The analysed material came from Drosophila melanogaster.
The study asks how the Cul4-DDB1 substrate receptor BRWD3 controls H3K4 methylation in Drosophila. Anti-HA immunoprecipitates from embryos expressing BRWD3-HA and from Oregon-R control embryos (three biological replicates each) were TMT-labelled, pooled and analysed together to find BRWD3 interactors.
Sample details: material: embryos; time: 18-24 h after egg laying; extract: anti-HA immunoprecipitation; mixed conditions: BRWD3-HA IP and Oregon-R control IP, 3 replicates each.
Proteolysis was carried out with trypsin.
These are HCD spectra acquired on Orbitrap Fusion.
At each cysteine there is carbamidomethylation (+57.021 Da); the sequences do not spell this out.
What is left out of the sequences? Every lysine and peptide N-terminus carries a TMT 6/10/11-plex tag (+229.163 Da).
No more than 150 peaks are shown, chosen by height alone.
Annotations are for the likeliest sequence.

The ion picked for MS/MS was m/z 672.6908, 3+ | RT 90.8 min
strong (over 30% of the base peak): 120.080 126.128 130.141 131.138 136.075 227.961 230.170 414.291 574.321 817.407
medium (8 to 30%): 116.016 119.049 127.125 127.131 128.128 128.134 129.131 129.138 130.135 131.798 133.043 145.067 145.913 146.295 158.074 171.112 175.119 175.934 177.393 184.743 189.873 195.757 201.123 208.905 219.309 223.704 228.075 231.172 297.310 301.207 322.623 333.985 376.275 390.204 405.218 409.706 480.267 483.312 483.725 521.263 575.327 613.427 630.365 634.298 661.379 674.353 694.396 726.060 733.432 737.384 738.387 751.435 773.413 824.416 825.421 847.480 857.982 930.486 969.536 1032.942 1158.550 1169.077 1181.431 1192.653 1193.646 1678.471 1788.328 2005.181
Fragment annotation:
immonium F 120.080
tag reporter 126.128
tag reporter 127.125
tag reporter 127.131
tag reporter 128.128
tag reporter 128.134
tag reporter 129.131
tag reporter 129.138
tag reporter 130.135
tag reporter 130.141
tag reporter 131.138
immonium C(cam) 133.043
immonium Y 136.075
y1+ 175.119
intact tag 230.170
intact tag M+1 231.172
b1+ 301.207
b2+ 414.291
b3+ 574.321
b3+ M+1 575.327
y6+ 733.432
b4+ 737.384
b4+ M+1 738.387
b5+ 824.416
b5+ M+1 825.421
y7+ 847.480
y10+ 1192.653
Putative IDs:
1) AICYSPTFNFLNLAR (0.99)
Molecular formula: C90[13C]4H143N22[15N]O24S
Explained intensity: 48%
Bonds covered: 8 of 14
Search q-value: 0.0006
Protein: LD23158p (Dmel\CG2247, Q9VYW5)
Stretches of unproven order: P6-F8, F10-A14